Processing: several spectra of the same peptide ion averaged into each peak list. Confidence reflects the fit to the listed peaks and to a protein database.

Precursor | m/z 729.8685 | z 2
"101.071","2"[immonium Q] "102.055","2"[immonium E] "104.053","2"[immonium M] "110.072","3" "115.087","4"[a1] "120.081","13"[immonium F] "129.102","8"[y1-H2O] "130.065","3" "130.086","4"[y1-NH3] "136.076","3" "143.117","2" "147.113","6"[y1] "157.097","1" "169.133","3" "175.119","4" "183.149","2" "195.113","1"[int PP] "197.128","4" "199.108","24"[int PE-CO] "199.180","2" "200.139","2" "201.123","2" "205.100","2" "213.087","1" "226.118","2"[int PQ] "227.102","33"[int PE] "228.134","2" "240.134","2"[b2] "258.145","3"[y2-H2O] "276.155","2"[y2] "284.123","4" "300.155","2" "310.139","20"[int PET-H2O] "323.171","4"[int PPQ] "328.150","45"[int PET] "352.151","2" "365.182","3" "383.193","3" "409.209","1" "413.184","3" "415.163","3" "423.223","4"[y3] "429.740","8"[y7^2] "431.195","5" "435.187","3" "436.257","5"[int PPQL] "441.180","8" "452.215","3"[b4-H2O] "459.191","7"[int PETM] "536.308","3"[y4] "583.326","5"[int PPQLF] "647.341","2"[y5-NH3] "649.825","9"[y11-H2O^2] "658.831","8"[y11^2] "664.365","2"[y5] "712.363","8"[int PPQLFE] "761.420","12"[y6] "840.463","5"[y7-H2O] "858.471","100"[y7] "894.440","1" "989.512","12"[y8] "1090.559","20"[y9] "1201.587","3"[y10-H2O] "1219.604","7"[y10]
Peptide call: [Carbamyl]-VPETMPPQLFEK
Confidence: 99%
Modifications: carbamylation on the N-terminus | Formula: C66H103N15O20S | Theoretical neutral mass: 1457.7225 Da | Backbone bonds with an ion: 11 of 11 | Protein: NAD(P)H dehydrogenase (quinone) (wrbA, P0A8G6) | Protein's organism: Escherichia coli | Stretches of unproven order: none

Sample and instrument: Organism of origin: Escherichia coli. Fragmentation | HCD.